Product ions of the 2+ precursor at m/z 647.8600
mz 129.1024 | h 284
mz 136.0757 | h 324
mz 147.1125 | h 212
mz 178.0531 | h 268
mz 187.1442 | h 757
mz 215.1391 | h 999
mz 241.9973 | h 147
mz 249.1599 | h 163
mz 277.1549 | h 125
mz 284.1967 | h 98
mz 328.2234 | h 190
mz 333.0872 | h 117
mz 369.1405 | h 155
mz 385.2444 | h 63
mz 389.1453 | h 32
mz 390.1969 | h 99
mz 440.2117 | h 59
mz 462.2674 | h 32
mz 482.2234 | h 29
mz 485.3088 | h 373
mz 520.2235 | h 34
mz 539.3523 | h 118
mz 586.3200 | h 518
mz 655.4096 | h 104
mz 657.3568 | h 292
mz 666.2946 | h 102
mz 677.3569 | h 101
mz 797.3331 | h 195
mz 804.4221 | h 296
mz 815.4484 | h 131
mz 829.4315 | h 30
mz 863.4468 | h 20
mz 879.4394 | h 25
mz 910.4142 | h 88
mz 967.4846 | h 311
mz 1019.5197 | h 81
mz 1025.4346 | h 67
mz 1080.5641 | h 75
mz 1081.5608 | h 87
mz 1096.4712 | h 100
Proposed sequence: TLIYFAPVDQK
Confidence in the match: fairly high, 90%
Modified residues: none
Monoisotopic mass: 1293.6969 Da
Precursor mass error: +6.6 ppm
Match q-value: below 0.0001
Taxon: Caenorhabditis elegans
Peaks accounted for:
* 129.1024 = y1-H2O+
* 136.0757 = immonium Y
* 147.1125 = y1+
* 187.1442 = a2+
* 215.1391 = b2+
* 249.1599 = int IY-CO
* 277.1549 = int IY
* 328.2234 = b3+
* 390.1969 = y3+
* 440.2117 = int PVDQ
* 586.3200 = y5+
* 657.3568 = y6+
* 804.4221 = y7+
* 967.4846 = y8+
* 1080.5641 = y9+
* 1081.5608 = y9+ isotope

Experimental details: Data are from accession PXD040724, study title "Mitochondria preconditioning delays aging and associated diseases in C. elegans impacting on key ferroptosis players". Sampled organism(s): Caenorhabditis elegans. Recorded for this sample: material: whole worms; extract: tryptic digest of worm lysate. Protease: trypsin. Recorded on Q Exactive.